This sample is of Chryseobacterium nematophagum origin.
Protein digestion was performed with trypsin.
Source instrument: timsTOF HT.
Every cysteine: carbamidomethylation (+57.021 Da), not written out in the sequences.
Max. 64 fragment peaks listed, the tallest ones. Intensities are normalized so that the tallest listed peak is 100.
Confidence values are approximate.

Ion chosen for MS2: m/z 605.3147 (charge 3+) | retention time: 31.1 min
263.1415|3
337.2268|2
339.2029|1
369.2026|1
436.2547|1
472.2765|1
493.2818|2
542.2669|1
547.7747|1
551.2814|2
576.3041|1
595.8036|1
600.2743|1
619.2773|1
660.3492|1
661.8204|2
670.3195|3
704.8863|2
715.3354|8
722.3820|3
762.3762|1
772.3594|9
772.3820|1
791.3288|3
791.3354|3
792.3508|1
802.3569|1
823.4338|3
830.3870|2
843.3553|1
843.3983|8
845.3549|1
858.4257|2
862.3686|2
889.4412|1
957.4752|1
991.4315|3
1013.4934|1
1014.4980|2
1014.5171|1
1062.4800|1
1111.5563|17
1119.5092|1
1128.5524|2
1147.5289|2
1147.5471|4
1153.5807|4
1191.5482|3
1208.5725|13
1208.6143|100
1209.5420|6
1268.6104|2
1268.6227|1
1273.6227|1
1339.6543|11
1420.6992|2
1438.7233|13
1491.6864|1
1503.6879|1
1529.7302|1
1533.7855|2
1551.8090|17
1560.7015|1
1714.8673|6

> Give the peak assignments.
y6 = 722.3820 | y7 = 823.4338 | y10 = 1153.5807 | y11 = 1268.6104 | y12 = 1339.6543 | y12 2+ = 670.3195 | y13 = 1438.7233 | y14 = 1551.8090 | y15 = 1714.8673 | b2 = 263.1415 | y12-NH3 2+ = 661.8204 | y13-H2O = 1420.6992 | y14-H2O = 1533.7855

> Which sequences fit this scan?
  VYIVADSDKTNANYIK, probability 99%

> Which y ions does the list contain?
y6, y7, y10, y11, y12, y13, y14 and y15.

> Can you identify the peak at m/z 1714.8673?
The signal at m/z 1714.8673 corresponds to y15, namely the last 15 residues (YIVADSDKTNANYIK), charge 1+.